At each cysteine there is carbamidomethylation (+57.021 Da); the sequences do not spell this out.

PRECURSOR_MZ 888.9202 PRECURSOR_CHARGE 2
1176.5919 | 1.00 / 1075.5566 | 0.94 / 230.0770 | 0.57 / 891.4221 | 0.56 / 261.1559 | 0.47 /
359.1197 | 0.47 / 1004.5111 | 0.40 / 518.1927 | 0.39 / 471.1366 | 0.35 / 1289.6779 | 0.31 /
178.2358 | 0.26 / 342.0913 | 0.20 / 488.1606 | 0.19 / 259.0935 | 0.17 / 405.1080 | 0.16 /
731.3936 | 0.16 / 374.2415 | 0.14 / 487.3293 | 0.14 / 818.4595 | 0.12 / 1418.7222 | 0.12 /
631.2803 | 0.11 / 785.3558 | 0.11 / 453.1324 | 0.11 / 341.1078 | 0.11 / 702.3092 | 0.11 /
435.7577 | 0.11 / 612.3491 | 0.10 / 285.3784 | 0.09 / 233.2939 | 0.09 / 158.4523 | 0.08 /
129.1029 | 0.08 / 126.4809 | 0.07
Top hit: DNEELTAICDELINK [confident]
Modified residues: only the fixed ones | Formula: C73H121N19O30S | Monoisotopic mass: 1775.8247 Da | Precursor mass error: +0.6 ppm | Explained intensity: 84%
Fragment matches: 261.1559 is y_2, 374.2415 is y_3, 487.3293 is y_4, 731.3936 is y_6, 891.4221 is y_7, 1004.5111 is y_8, 1075.5566 is y_9, 1176.5919 is y_10, 1289.6779 is y_11, 1418.7222 is y_12, 230.0770 is b_2, 359.1197 is b_3, 488.1606 is b_4, 129.1029 is y_1-18, 341.1078 is b_3-18, 342.0913 is b_3-17, 471.1366 is b_4-17, 259.0935 is EE internal, 405.1080 is CDE internal, 518.1927 is ICDE internal

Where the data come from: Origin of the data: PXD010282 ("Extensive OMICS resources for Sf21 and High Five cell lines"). Species listed for the study: Spodoptera frugiperda and Trichoplusia ni. Sample details: strain: High Five; material: cells; extract: tryptic peptides, high pH reversed-phase prefractionated; method: MaxQuant Andromeda peak list, HCD FTMS. Cleavage enzyme: trypsin. The software merged each recognised isotope cluster into one peak at charge 1.